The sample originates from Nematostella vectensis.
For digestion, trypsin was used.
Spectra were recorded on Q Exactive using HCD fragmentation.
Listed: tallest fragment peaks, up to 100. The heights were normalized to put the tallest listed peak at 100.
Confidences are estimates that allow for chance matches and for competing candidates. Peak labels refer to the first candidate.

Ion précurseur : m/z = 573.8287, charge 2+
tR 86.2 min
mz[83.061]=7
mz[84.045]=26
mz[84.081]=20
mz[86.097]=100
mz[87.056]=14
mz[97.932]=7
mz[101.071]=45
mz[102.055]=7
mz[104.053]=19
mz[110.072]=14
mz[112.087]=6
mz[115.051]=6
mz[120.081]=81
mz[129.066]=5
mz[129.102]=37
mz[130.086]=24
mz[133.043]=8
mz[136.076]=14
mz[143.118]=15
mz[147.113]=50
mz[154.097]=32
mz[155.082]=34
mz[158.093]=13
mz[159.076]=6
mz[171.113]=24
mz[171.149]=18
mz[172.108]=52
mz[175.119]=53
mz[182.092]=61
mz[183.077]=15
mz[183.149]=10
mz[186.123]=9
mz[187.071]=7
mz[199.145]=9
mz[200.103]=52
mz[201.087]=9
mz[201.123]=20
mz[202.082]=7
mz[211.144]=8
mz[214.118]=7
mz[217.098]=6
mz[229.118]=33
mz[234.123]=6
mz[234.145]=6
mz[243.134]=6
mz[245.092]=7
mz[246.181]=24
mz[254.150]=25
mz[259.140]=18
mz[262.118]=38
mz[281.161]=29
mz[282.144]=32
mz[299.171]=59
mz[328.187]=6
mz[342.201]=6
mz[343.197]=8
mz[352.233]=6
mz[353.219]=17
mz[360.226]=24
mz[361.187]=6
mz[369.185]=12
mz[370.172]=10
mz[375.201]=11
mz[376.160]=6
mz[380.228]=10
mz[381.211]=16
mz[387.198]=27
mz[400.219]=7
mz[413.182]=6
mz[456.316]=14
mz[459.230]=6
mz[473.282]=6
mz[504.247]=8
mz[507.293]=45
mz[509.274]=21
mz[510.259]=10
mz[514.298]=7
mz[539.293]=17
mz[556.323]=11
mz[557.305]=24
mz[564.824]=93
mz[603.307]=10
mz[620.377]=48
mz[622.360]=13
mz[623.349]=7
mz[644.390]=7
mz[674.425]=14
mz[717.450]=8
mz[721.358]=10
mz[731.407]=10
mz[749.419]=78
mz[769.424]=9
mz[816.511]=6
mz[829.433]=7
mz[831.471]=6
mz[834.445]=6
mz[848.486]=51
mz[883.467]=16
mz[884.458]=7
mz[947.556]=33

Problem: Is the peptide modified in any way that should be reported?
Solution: None.

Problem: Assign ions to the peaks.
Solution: 84.045 (E-H2O immonium) | 84.081 (K-NH3 immonium) | 86.097 (L/I immonium) | 87.056 (N immonium) | 101.071 (a1) | 102.055 (E immonium) | 120.081 (F immonium) | 129.102 (y1-H2O) | 130.086 (y1-NH3) | 143.118 (internal AV-CO) | 147.113 (y1) | 171.113 (internal AV) | 171.149 (internal VV-CO) | 172.108 (a2) | 182.092 (b2-H2O) | 183.077 (b2-NH3) | 186.123 (internal NV-CO) | 199.145 (internal VV) | 200.103 (b2) | 201.123 (internal VE-CO) | 214.118 (internal NV) | 229.118 (internal VE) | 234.123 (internal FN-CO) | 243.134 (internal EI) | 246.181 (y2) | 262.118 (internal FN) | 281.161 (b3-H2O) | 282.144 (b3-NH3) | 299.171 (b3) | 328.187 (internal VVE) | 342.201 (internal VEI) | 343.197 (y3-NH3) | 360.226 (y3) | 361.187 (internal FNV) | 375.201 (internal IFN) | 380.228 (b4-H2O) | 381.211 (b4-NH3) | 504.247 (internal EIFN) | 507.293 (y4) | 509.274 (b5-H2O) | 510.259 (b5-NH3) | 564.824 (prec-H2O++) | 620.377 (y5) | 622.360 (b6-H2O) | 731.407 (y6-H2O) | 749.419 (y6) | 769.424 (b7-H2O) | 848.486 (y7) | 883.467 (b8-H2O) | 884.458 (b8-NH3) | 947.556 (y8)

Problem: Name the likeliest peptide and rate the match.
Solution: QAVVEIFNVK
Confidence: confident

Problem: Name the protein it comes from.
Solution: Prefoldin subunit 5 (NEMVEDRAFT_v1g162962, A7RUT5), residues 132 to 141.

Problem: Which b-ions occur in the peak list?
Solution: b2 and b3.

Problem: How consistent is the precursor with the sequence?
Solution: Computed m/z 573.8295, giving -1.4 ppm error.